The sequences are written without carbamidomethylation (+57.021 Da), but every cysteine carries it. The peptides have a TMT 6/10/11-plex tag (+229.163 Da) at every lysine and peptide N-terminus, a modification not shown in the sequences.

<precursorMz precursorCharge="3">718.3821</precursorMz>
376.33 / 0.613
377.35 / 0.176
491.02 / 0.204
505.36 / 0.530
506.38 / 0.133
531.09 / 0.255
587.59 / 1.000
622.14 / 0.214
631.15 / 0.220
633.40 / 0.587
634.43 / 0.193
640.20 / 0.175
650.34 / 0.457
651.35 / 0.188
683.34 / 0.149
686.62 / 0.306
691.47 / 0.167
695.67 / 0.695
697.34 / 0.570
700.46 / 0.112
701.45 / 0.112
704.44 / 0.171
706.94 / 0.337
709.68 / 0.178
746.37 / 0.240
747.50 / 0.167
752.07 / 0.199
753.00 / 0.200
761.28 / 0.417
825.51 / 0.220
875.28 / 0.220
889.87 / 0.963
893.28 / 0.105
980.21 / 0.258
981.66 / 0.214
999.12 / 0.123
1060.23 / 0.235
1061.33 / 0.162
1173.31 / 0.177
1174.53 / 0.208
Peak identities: b9^2+ at 587.59, b14^2+ at 889.87, y1 at 376.33, y3 at 633.40, y2 at 505.36, b4 at 650.34, b12^2+ at 761.28, b8^2+ at 531.09, y4 at 746.37, b6 at 875.28, y6^2+ at 491.02, b12-H2O^2+ or y11^2+ at 752.07, y3 isotope at 634.43, b4 isotope at 651.35, y1 isotope at 377.35, y9^2+ at 640.20, y2 isotope at 506.38, y5 at 893.28
Peptide: EGSFPQGQLSM[+15.9949]LQEK 99%
PTMs: oxidation on M11
Theoretical neutral mass: 2152.1240 Da
Precursor mass error: +0.2 ppm
Intensity explained: 56%
Cleavages seen: 9 of 14
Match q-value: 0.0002
Observed mass: 2152.124 Da
Residues whose order the peaks leave open: E1-F4, P5-Q6, G7-Q8

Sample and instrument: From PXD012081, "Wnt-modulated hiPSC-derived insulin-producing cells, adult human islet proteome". Source species: Homo sapiens. Sample details: run type: fraction series; material: hiPSC-derived pancreatic endocrine cells and adult pancreatic islets (mixed in TMT pool); extract: basic pH reversed-phase peptide fraction. Cleavage enzyme: trypsin. Which instrument and fragmentation? Orbitrap Fusion and CID. Fragment m/z values are accurate only to about 0.5.